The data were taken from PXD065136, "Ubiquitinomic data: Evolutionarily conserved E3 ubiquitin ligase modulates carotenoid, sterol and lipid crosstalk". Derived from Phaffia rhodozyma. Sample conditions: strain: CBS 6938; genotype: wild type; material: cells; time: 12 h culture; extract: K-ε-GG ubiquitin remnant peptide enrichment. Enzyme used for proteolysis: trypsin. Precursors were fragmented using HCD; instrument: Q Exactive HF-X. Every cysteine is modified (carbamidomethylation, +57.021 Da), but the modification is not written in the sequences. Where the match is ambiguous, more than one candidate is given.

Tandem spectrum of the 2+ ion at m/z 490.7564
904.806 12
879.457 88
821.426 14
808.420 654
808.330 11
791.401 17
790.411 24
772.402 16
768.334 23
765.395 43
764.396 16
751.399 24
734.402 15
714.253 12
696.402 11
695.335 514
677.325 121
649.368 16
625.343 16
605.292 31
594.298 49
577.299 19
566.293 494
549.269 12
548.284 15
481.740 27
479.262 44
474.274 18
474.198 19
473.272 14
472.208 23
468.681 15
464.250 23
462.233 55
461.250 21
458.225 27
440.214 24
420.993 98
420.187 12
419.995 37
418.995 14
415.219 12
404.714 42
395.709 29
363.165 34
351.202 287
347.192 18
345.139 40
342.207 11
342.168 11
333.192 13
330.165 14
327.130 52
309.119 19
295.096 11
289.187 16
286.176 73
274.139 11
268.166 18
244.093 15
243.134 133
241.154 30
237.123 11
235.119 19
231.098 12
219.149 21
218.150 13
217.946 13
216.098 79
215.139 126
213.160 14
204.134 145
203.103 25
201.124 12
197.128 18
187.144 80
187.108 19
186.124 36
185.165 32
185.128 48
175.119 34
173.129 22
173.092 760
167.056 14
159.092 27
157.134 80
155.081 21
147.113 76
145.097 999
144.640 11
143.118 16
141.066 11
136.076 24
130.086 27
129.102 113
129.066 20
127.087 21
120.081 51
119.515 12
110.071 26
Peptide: TALESQFGK [very strong, 99%]
Calculated monoisotopic mass: 979.4975 Da | Error: +0.8 ppm | Intensity explained: 80% | Backbone bonds with an ion: 8 of 8 | Measured neutral mass: 979.498 Da | Residues whose order the peaks leave open: none
Matched peaks: {"147.113": "y1", "204.134": "y2", "351.202": "y3", "479.262": "y4", "566.293": "y5", "695.335": "y6", "808.420": "y7", "404.714": "y7(2+)", "879.457": "y8", "173.092": "b2", "286.176": "b3", "415.219": "b4", "129.102": "y1-H2O", "130.086": "y1-NH3", "186.124": "y2-H2O", "187.108": "y2-NH3", "333.192": "y3-H2O", "461.250": "y4-H2O", "462.233": "y4-NH3", "548.284": "y5-H2O", "549.269": "y5-NH3", "677.325": "y6-H2O", "790.411": "y7-H2O", "395.709": "y7-H2O(2+)", "155.081": "b2-H2O", "268.166": "b3-H2O", "145.097": "a2", "157.134": "AL-CO internal", "185.128": "AL internal", "215.139": "LE-CO internal", "216.098": "SQ internal", "243.134": "LE internal", "327.130": "ESQ-H2O internal", "330.165": "LES internal", "345.139": "ESQ internal", "363.165": "SQF internal", "420.187": "SQFG internal", "458.225": "LESQ internal", "120.081": "immonium F"}